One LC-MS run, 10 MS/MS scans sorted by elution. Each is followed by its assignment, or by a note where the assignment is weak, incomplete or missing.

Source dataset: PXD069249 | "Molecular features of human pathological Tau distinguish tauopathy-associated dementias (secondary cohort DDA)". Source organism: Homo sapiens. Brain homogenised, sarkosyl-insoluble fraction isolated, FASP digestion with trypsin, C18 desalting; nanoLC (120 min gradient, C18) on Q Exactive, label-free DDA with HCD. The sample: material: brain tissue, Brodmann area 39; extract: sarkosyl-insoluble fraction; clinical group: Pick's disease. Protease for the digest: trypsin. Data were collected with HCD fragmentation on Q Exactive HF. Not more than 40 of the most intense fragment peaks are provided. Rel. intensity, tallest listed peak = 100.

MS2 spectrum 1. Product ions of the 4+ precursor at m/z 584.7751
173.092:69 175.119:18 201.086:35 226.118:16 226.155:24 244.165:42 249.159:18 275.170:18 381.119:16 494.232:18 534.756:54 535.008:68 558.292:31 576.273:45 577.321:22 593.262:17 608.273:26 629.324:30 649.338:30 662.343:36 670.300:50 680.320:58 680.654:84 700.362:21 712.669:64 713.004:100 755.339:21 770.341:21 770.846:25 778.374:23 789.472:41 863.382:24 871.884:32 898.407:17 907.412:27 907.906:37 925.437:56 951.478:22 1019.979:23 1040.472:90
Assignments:
mz,ion
244.165,y2+ +PK
558.292,y6+
629.324,y7+ +A
700.362,y8+ +A
951.478,y11+ +PGP
871.884,y18++
907.412,y19++ +A
1019.979,y21++ +PK
680.320,y21+++
712.669,y22+++ +P
534.756,y22++++
201.086,b2+ +AE
770.341,b15++
226.155,y2-H2O+
863.382,y18-NH3++
898.407,y19-H2O++
173.092,a2+
226.118,internal APG
535.008,y22++++ isotope
680.654,y21+++ isotope
713.004,y22+++ isotope
770.846,b15++ isotope
907.906,y19++ isotope
Candidates:
1. AEPPKAPEQEQAAPGPAAGGEAPK + a calcium ion in place of two protons (+37.947 Da) (site open) 0.40
2. other 0.60
Observed mass: 2335.071 Da

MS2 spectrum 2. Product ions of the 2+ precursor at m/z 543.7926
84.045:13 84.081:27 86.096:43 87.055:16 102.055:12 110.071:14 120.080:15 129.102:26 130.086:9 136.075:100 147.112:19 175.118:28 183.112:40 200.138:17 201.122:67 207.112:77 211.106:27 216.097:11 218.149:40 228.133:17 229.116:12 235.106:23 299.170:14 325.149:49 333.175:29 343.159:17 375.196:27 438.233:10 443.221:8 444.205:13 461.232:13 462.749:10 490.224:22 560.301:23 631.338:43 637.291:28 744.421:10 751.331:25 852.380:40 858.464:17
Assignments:
mz,ion
147.112,y1+ +K
218.149,y2+ +A
333.175,y3+ +N(deam)
461.232,y4+ +Q
560.301,y5+ +V
631.338,y6+ +A
744.421,y7+ +L
858.464,y8+ +N
229.116,b2+ +EV
343.159,b3+ +N
129.102,y1-H2O+
130.086,y1-NH3+
200.138,y2-H2O+
443.221,y4-H2O+
444.205,y4-NH3+
211.106,b2-H2O+
325.149,b3-H2O+
438.233,b4-H2O+
102.055,a1+
201.122,a2+
228.133,internal NL
299.170,internal NLA
84.045,imm E-H2O
84.081,imm K-NH3
86.096,imm L/I
87.055,imm N
Candidates:
1. EVNLAVQN(deam)AK 0.99
Protein: 4-trimethylaminobutyraldehyde dehydrogenase (ALDH9A1, P49189); Location: 50-59; Observed mass: 1085.571 Da; Order taken from the database: E1-V2

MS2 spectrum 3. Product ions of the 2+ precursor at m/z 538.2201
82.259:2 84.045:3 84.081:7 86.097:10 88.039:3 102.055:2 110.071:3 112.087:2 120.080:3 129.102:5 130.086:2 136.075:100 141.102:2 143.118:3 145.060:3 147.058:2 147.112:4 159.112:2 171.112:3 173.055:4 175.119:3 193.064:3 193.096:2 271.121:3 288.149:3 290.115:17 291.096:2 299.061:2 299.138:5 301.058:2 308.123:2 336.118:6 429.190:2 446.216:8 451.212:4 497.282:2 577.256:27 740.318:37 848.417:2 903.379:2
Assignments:
mz,ion
193.064,y1+ +C(pam)
290.115,y2+ +P
446.216,y3+ +R
577.256,y4+ +M
740.318,y5+ +Y
903.379,y6+ +Y
173.055,b2+ +DG
336.118,b3+ +Y
429.190,y3-NH3+
88.039,a1+
145.060,a2+
308.123,a3+
288.149,internal MR
451.212,internal YMR
112.087,imm R-NH3
136.075,imm Y
Candidates:
1. DGYYMRPC(pam) 0.99
Protein: 4-trimethylaminobutyraldehyde dehydrogenase (ALDH9A1, P49189); Location: 369-376; Observed mass: 1074.426 Da; Order taken from the database: D1-G2

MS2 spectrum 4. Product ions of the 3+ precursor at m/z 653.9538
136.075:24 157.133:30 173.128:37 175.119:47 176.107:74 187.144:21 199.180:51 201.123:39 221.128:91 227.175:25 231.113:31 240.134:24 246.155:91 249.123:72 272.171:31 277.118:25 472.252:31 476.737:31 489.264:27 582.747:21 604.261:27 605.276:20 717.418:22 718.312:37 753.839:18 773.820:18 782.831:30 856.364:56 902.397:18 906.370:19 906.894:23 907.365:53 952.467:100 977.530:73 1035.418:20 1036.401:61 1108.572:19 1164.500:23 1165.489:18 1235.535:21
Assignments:
mz,ion
175.119,y1+ +R
246.155,y2+ +A
604.261,y5+ +N(deam)QD
907.365,y7+ +C(pam)E
1036.401,y8+ +E
1164.500,y9+ +K
582.747,y9++
1235.535,y10+ +A
718.312,y12++ +EA
782.831,y13++ +E
856.364,y14++ +F
906.894,y15++ +T
249.123,b2+ +FT
773.820,y13-H2O++
231.113,b2-H2O+
605.276,b10-H2O++
221.128,a2+
277.118,internal FE
Candidates:
1. FTFEEAAKEC(pam)EN(deam)QDAR 0.75
2. FTFEEAAKEC(pam)ENQ(deam)DAR 0.20
The fragments leave the site open.
Protein: Versican core protein (VCAN, P13611); Location: 261-276; Observed mass: 1958.840 Da

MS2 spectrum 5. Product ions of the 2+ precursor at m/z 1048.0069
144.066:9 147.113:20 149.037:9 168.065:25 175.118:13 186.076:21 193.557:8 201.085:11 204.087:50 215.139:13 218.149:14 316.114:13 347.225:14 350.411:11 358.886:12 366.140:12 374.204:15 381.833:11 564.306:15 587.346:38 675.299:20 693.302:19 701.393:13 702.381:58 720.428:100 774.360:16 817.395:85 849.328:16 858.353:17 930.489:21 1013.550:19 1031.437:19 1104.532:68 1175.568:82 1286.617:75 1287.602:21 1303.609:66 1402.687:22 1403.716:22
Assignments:
mz,ion
147.113,y1+ +K
218.149,y2+ +A
587.346,y6+
702.381,y7+ +D
817.395,y8+ +N(deam)
930.489,y9+ +L
1104.532,y10+ +C(pam)
1175.568,y11+ +A
1303.609,y12+ +Q
1402.687,y13+ +V
215.139,b2+ +LT
693.302,b6+
1286.617,y12-NH3+
675.299,b6-H2O+
774.360,b7-H2O+
201.085,internal EA
316.114,internal DEA
Candidates:
1. LTYDEAVQAC(pam)LN(deam)DGAQIAK 0.99
Protein: Hyaluronan and proteoglycan link protein 1 (HAPLN1, P10915); Location: 270-288; Observed mass: 2093.999 Da; Order taken from the database: L1-T2, Y3-A6, G14-I17

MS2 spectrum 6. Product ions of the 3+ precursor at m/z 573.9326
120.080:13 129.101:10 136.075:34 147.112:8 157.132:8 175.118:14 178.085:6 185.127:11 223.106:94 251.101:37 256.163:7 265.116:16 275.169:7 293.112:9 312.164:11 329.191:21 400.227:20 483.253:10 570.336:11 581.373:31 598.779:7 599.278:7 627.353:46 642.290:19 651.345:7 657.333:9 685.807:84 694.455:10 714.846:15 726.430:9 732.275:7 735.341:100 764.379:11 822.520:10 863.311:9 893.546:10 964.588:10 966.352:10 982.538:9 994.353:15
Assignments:
mz,ion
175.118,y1+ +R
329.191,y3+ +PG
400.227,y4+ +A
570.336,y6+ +GL
627.353,y7+ +G
598.779,y12++
642.290,y13++ +S
685.807,y14++ +S
735.341,y15++ +V
251.101,b2+ +SY
732.275,b7+
863.311,b8+ +M
994.353,b9+ +M
312.164,y3-NH3+
223.106,a2+
157.132,internal LA-CO
185.127,internal LA
136.075,imm Y
599.278,y12++ isotope
Candidates:
1. SYVSSGEMMVGGLAPGR + a sodium ion in place of a proton (+21.982 Da) (site open) 0.90
Protein: Glial fibrillary acidic protein (GFAP, P14136); Location: 13-29; Observed mass: 1718.776 Da

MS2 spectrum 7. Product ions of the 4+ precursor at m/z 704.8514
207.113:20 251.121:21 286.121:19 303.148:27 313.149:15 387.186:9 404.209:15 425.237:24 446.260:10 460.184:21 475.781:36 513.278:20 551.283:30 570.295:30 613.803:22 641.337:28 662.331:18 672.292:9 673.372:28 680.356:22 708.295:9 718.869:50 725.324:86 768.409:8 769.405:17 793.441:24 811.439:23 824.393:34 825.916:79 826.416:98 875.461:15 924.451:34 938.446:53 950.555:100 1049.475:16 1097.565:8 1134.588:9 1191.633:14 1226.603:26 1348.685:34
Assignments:
mz,ion
404.209,y3+ +QEK
551.283,y4+ +F
725.324,y5+ +C(pam)
824.393,y6+ +V
938.446,y7+ +N
303.148,b2+ +C(pam)K
1097.565,b9+
1226.603,b10+ +E
613.803,b10++
662.331,b11++ +P
718.869,b12++ +L
768.409,b13++ +V
825.916,b14++ +D
875.461,b15++ +V
387.186,y3-NH3+
708.295,y5-NH3+
1049.475,y8-NH3+
286.121,b2-NH3+
425.237,internal PLVD
826.416,b14++ isotope
Candidates:
1. C(pam)KPVNTFVHEPLVDVQNVC(pam)FQEK isolated at M+1 0.90
2. C(pam)KPVNTFVHEPLVDVQ(deam)NVC(pam)FQEK 0.05
Either deamidation, or the instrument picked a heavier isotope.
Protein: Ribonuclease pancreatic (RNASE1, P07998); Location: 68-90; Observed mass: 2815.376 Da (M+1 peak); Order taken from the database: C1-K2, P3-H9, Q21-K23

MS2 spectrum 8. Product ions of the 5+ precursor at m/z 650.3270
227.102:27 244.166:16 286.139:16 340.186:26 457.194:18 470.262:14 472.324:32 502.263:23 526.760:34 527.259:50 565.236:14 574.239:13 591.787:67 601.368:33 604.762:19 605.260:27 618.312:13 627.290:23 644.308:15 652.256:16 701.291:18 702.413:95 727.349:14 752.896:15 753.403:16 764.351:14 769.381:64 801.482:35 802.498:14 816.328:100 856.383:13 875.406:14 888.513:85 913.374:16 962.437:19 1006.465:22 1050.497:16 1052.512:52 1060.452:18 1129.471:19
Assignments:
mz,ion
769.381,y12++
856.383,y21+++
470.262,b5+
Candidates:
1. AIVDALPPPC(pam)ESAC(pam)TVPTDVDKWFHHQK isolated at M+1 0.60
2. other 0.40
Observed mass: 3246.599 Da (M+1 peak)

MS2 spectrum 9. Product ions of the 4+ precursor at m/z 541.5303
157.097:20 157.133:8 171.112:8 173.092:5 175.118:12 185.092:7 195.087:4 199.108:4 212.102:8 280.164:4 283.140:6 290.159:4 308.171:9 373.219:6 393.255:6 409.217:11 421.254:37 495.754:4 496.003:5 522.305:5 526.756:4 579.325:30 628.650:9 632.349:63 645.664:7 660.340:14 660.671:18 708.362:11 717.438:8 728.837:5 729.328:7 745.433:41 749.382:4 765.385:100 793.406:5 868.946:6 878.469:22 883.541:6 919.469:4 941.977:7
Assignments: nothing assigned
Candidates: no confident match
Observed mass: 2162.092 Da

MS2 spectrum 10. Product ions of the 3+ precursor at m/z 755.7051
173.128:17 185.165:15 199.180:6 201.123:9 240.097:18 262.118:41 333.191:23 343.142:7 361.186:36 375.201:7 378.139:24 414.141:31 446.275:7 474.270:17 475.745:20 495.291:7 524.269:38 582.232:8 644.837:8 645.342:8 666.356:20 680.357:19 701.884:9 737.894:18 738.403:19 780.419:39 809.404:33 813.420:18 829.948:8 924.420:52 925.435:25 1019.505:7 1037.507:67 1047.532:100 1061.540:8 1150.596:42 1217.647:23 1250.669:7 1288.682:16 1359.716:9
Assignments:
mz,ion
666.356,y6+
813.420,y7+ +F
475.745,y8++ +H
1047.532,y9+ +P
524.269,y9++
1217.647,y11+ +GL
1288.682,y12+ +A
644.837,y12++
1359.716,y13+ +A
680.357,y13++
780.419,y15++ +SL
829.948,y16++ +V
240.097,b2-H2O+
414.141,b3-H2O+
173.128,internal SL-CO
201.123,internal SL
645.342,y12++ isotope
Candidates:
1. EQC(pam)C(pam)VSLAAGLPHFSSGIFR isolated at M+1 0.90
Protein: Glycogen debranching enzyme (AGL, P35573); Location: 1078-1097; Observed mass: 2264.093 Da (M+1 peak); Order taken from the database: E1-C4, S6-L7, G10-L11, S15-R20